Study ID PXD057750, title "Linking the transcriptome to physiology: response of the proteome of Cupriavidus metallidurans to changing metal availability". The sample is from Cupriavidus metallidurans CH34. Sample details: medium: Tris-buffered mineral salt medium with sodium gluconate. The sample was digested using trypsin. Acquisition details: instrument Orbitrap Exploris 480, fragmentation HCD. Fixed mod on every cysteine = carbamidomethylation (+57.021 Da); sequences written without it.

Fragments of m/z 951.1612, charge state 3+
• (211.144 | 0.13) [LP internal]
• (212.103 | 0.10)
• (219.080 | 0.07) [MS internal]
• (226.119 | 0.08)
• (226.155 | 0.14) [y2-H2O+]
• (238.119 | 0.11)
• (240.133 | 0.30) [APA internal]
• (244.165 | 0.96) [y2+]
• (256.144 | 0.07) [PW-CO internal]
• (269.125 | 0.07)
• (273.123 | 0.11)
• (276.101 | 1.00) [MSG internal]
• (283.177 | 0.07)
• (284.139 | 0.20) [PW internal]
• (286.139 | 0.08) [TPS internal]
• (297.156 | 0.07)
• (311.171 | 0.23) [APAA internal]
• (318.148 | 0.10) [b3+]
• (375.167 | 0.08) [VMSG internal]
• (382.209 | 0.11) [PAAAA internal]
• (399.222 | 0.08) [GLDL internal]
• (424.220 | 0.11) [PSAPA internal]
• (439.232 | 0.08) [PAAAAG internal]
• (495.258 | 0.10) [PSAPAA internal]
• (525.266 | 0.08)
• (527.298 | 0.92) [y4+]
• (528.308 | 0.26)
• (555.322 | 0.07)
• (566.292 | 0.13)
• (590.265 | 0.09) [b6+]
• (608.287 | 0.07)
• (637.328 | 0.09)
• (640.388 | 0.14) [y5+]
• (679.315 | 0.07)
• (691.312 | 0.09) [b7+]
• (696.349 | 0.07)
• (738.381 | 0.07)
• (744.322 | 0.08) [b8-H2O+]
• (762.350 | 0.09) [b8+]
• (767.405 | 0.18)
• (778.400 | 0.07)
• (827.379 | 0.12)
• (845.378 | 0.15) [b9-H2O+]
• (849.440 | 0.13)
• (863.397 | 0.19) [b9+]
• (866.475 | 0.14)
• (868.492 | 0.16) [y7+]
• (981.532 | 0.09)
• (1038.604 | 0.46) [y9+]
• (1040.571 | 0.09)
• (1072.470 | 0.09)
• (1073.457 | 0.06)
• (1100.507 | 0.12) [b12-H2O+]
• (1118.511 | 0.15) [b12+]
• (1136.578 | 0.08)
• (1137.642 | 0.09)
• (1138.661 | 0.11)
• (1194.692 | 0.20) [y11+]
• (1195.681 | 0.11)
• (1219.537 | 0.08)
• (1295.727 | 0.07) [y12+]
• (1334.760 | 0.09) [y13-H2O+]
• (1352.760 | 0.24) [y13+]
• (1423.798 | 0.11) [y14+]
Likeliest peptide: SVMSGQTATPSAPAAAAGTGVGLDLLPWPK (confidence 0.99)
Elemental formula: C126H203N33O40S; Precursor error: +1.1 ppm; Bonds covered: 15 of 29; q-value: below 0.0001; Residues whose order the peaks leave open: S1-M3, S4-Q6, P10-A12, P13-A16, G20-V21, G22-L23, D24-L25, P27-W28, P29-K30